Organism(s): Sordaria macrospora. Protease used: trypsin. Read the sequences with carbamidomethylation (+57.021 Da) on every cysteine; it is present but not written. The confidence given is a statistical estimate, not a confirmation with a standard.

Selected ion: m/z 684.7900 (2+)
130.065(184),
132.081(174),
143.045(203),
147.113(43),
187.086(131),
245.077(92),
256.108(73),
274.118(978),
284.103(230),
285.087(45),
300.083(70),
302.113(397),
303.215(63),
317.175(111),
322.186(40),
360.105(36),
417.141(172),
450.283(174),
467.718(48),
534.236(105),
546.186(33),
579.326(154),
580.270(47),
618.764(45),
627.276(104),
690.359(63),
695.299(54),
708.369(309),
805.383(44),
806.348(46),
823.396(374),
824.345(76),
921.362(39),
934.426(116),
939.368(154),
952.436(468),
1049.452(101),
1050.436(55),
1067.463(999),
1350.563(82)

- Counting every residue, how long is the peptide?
  A total of 10 residues.

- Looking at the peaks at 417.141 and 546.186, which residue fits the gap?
  A gap of 129.045 fits glutamate (E), residue mass 129.043.

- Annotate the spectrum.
  147.113 -> y1 +K; 303.215 -> y2 +R; 450.283 -> y3 +F; 579.326 -> y4 +E; 708.369 -> y5 +E; 823.396 -> y6 +D; 952.436 -> y7 +E; 1067.463 -> y8 +D; 534.236 -> y8^2; 627.276 -> y9^2 +W; 302.113 -> b2 +DW; 417.141 -> b3 +D; 546.186 -> b4 +E; 690.359 -> y5-18; 805.383 -> y6-18; 934.426 -> y7-18; 467.718 -> y7-18^2; 1049.452 -> y8-18; 1050.436 -> y8-17; 618.764 -> y9-17^2; 284.103 -> b2-18; 274.118 -> a2; 245.077 -> internal DE; 360.105 -> internal DED

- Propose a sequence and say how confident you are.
  DWDEDEEFRK, 99%

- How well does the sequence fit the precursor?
  The calculated m/z comes out at 684.7888, for an error of +1.8 ppm.

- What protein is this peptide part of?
  Glycosyltransferase family 28 N-terminal domain-containing protein (SMACR_05173, A0A8S8ZVY4), residues 1360 to 1369.

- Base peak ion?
  The ion at m/z 1067.463 is y8, corresponding to the last 8 residues (DEDEEFRK), charge 1+.

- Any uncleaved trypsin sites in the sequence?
  1, namely after R9.